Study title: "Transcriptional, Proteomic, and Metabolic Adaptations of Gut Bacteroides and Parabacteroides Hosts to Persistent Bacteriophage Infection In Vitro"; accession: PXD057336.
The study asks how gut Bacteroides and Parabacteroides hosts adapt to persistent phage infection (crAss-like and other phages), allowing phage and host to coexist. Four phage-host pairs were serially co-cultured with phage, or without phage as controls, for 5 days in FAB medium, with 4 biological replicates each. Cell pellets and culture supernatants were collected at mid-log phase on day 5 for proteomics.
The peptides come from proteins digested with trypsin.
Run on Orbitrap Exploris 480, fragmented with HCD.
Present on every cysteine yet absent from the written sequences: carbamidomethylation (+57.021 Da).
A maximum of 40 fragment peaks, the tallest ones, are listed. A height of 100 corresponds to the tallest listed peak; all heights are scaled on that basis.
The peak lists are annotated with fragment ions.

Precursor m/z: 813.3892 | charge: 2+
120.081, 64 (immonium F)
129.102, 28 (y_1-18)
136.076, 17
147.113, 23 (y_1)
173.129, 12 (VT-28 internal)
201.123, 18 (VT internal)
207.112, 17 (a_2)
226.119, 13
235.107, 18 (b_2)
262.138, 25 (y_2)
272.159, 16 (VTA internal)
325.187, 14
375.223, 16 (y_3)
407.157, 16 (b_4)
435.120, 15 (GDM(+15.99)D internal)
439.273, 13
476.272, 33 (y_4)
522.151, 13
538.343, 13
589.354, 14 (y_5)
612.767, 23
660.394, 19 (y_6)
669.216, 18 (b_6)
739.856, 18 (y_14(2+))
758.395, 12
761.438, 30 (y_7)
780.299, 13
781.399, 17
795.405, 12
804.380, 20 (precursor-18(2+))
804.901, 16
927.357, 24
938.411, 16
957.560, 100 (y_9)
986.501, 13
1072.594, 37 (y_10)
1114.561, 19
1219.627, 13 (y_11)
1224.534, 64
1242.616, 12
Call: FSGDM(+15.99)DPVTALTIDK [very high]
Calculated monoisotopic mass: 1624.7654 Da
Matched intensity: 64%
Cleavages seen: 12 of 14
Protein: ATP synthase subunit alpha (atpA, A0A6N2U709)
Location: 424-438
Organism: Bacteroides intestinalis
Neutral mass: 1624.764 Da
Order not shown by the fragments: G3-D4, P7-V8